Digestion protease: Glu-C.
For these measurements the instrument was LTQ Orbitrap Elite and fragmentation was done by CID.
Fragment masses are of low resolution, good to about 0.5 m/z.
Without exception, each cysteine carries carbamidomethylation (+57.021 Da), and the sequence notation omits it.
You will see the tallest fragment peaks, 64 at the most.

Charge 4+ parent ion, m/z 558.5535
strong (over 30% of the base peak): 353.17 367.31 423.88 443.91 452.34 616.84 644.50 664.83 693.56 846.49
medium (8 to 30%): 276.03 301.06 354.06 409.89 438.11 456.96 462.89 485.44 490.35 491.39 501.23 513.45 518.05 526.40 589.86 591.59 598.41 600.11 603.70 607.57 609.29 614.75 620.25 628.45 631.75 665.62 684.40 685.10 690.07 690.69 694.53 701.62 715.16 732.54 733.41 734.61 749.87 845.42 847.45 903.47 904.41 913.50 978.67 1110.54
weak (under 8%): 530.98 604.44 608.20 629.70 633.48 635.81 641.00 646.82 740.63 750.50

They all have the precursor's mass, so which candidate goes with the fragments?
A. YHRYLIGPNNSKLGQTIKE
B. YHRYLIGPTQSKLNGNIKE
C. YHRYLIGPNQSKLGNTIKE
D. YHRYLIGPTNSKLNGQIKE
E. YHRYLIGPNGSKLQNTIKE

Candidate E. b and y ions matched: 22 for A, 20 for B, 23 for C, 21 for D and 28 for E.

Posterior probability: 0.99
Fragment annotation: 276.03 [y(2)]; 490.35 [y(4)]; 604.44 [y(5)]; 732.54 [y(6)]; 845.42 [y(7)]; 530.98 [y(9) 2+]; 664.83 [y(12) 2+]; 443.91 [y(12) 3+]; 693.56 [y(13) 2+]; 749.87 [y(14) 2+]; 644.50 [y(17) 3+]; 301.06 [b(2)]; 620.25 [b(4)]; 733.41 [b(5)]; 367.31 [b(5) 2+]; 846.49 [b(6)]; 423.88 [b(6) 2+]; 903.47 [b(7)]; 452.34 [b(7) 2+]; 978.67 [b(17) 2+]; 462.89 [y(13) 3+ or b(12) 3+]; 734.61 [b(5) isotope]; 847.45 [b(6) isotope]; 904.41 [b(7) isotope]